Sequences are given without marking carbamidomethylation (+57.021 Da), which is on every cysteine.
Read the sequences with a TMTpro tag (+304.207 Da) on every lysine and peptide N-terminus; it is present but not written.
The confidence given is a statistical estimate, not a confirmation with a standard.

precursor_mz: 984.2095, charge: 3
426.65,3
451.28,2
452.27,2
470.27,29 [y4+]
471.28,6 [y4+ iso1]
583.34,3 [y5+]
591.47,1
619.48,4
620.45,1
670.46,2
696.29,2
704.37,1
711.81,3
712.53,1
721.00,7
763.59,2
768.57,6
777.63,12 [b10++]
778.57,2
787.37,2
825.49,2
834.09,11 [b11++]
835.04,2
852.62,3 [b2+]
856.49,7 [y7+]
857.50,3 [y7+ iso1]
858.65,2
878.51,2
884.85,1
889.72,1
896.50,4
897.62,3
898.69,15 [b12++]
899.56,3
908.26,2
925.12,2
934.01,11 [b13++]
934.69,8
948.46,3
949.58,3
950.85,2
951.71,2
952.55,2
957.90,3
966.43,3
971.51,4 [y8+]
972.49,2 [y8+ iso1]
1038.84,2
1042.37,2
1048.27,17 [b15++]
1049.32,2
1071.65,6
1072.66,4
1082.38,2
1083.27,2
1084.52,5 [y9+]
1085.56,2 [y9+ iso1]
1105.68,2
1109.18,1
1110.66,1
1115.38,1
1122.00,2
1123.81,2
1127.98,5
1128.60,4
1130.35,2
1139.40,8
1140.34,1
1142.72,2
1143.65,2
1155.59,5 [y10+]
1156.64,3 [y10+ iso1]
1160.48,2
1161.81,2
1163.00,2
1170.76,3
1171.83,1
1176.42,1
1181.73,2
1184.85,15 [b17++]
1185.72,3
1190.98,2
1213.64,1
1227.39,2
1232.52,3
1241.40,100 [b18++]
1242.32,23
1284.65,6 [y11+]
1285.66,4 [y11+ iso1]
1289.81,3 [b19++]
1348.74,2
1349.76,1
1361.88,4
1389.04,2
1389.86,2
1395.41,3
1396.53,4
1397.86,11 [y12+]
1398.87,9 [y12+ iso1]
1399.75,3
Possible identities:
* KDGNASGTTLLEALDCILPPTR, 99%
PTMs: only the fixed ones
Molecular formula: C115[13C]14H218N30[15N]4O41S
Error: -0.8 ppm
Bond coverage: 10 of 21
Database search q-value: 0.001

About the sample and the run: The sample comes from Homo sapiens. The sample: material: retina (macular punch inferior to fovea); mixed in multiplex: post-mortem interval 12 h and 18 h, 7 donors; fraction: high pH fraction 33% acetonitrile. Cleavage enzyme: trypsin. The mass spectrometer used was Orbitrap Eclipse, with CID as the fragmentation method. Fragment masses are of low resolution, good to about 0.5 m/z.